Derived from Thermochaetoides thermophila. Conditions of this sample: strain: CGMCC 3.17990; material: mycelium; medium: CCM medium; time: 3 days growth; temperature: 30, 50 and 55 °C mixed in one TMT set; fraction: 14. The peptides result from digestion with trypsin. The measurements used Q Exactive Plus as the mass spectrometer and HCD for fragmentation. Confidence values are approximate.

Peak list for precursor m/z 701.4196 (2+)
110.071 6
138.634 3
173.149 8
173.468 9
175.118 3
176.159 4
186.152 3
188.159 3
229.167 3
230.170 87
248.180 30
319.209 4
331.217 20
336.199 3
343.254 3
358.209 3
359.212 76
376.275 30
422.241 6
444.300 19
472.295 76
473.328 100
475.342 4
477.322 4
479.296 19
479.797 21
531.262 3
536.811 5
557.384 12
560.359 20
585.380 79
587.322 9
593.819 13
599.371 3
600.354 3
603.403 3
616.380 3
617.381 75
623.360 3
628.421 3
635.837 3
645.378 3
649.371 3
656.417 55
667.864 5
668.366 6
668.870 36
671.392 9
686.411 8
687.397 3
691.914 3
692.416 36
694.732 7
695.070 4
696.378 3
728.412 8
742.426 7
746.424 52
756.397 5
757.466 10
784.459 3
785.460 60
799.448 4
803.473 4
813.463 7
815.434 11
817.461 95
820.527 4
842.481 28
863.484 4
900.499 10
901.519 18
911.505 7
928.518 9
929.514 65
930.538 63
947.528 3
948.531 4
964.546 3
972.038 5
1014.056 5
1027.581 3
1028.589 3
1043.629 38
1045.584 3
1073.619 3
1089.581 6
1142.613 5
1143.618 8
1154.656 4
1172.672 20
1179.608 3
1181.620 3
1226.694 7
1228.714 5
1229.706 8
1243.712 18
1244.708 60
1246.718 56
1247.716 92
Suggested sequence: (+229.16)-ELLAEGSPK(+229.16), very high, 99%
Modifications: a TMT 6/10/11-plex tag on the N-terminus and a TMT 6/10/11-plex tag on K9
Elemental formula: C57[13C]8H110N12[15N]2O19
Matched intensity: 63%
Bond coverage: 8 of 8
Protein: ER membrane protein complex subunit 2 (CTHT_0066700, G0SGK9)
Position in protein: 312-320
Species: Chaetomium thermophilum
Observed mass: 1400.825 Da
Order not shown by the fragments: none
Peak identities: whole tag 230.170; a1 331.217; b1 359.212; y1 376.275; a2 444.300; b2 472.295; y2 473.328; a3 557.384; y3 560.359; b3 585.380; y4-H2O 599.371; y4-NH3 600.354; y4 617.381; a4 628.421; b4 656.417; precursor-H2O²⁺ 692.416; y5-H2O 728.412; y5 746.424; a5 757.466; b5 785.460; y6-H2O 799.448; y6 817.461; b6 842.481; a7 901.519; b7-H2O 911.505; b7 929.514; y7 930.538; y8 1043.629